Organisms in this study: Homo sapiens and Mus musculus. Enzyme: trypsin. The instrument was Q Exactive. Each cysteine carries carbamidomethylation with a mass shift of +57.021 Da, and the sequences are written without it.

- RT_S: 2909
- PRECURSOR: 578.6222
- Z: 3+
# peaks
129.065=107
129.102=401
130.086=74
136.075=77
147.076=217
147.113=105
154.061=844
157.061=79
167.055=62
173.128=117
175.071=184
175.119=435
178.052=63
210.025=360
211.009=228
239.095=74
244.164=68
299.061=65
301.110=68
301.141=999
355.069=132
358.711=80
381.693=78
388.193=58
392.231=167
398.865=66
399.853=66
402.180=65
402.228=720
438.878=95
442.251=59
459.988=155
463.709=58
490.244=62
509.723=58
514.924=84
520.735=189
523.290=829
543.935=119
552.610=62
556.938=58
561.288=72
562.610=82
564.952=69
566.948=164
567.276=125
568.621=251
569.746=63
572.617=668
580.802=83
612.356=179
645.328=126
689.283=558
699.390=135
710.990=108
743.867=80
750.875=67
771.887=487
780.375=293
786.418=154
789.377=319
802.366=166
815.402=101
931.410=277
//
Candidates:
1. SSGGREDLESSGLQRR 99%
Chemical formula: C67H116N26O28
Bond coverage: 8 of 15
From protein: Jupiter microtubule associated homolog 1 (JPT1, Q9UK76)
Species: Homo sapiens
Annotation: a2 147.08, b2-H2O 157.06, b2 175.07, y1 175.12, y6^2 358.71, y7^2 402.23, y3-NH3 442.25, b10^2 509.72, y9^2 523.29, precursor-H2O^3 572.62, y10^2 580.80, y5-NH3 612.36, y11^2 645.33, b7 689.28, y6-NH3 699.39, y14-NH3^2 771.89, b15^2 780.38, y7-NH3 786.42, b8 802.37, y15-NH3^2 815.40, b9 931.41